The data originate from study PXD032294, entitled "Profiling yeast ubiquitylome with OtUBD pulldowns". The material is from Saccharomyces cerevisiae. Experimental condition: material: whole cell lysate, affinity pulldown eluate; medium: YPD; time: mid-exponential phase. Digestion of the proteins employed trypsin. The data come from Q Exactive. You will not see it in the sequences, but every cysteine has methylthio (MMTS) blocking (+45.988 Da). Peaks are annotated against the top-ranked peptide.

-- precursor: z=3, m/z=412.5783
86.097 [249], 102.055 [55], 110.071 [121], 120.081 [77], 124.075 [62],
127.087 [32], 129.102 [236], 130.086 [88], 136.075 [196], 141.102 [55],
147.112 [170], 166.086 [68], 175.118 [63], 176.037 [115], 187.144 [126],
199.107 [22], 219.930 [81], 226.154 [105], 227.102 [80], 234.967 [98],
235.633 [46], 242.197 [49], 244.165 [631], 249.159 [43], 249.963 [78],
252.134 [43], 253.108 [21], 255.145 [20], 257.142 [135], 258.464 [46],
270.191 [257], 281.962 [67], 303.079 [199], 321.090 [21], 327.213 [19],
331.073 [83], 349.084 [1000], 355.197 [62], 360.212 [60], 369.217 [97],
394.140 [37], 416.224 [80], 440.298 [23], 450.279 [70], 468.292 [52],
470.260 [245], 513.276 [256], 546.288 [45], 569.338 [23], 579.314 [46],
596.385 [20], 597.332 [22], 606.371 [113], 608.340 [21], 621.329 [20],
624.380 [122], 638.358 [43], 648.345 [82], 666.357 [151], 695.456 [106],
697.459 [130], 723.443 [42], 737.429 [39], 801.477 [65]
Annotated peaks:
y5 513.28
imm(L/I) 86.10
y5 2+ 257.14
b6 624.38
b6-H2O 606.37
a7 695.46
y4 416.22
y1 175.12
b7 723.44
a6 596.39
y2-NH3 255.15
b3 327.21
Leading candidate: VARPLSVPGSPR (probable)
Modified residues: none
Formula: C54H94N18O15
Calculated mass: 1234.7146 Da
Precursor error: -1.2 ppm
Protein: Glycogen [starch] synthase isoform 2 (GSY2, P27472)
Location: 646-657
Residues whose order the peaks leave open: V1-R3, P4-S6, G9-P11